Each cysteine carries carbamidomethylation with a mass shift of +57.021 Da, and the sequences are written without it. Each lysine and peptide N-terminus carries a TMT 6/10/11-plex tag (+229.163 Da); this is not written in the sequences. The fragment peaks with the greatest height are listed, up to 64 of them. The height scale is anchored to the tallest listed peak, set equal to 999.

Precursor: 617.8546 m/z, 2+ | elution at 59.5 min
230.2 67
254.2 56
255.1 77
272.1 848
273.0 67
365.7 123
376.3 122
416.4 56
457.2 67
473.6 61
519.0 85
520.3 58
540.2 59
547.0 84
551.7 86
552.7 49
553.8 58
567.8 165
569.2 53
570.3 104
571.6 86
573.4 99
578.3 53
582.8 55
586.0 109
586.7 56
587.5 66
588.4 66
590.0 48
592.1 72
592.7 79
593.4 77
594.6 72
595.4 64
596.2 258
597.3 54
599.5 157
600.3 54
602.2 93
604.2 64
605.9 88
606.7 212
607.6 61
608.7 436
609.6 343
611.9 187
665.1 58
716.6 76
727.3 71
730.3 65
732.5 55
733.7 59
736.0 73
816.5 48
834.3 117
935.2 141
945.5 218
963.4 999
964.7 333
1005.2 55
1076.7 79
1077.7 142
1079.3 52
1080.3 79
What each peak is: 255.1 is y2-NH3, 272.1 is y2, 457.2 is b3, 570.3 is b4, 608.7 is prec-H2O++, 665.1 is y5, 816.5 is b6-H2O, 834.3 is b6, 945.5 is b7-H2O, 963.4 is b7
Assignment: GGILYTEPR
Conf.: probable, 95%
Theoretical neutral mass: 1233.6920 Da
Precursor neutral mass: 1233.695 Da

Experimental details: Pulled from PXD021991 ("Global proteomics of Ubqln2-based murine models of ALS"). The study covers Homo sapiens and Mus musculus. Sample details: material: hippocampus; tmt channels: Ubqln2 knockout and wild type littermates mixed; method: TMT10-plex SPS-MS3, Orbitrap Fusion; fraction: 7. The digesting enzyme was trypsin. MS2 fragmentation method: CID. Fragment masses are of low resolution, good to about 0.5 m/z.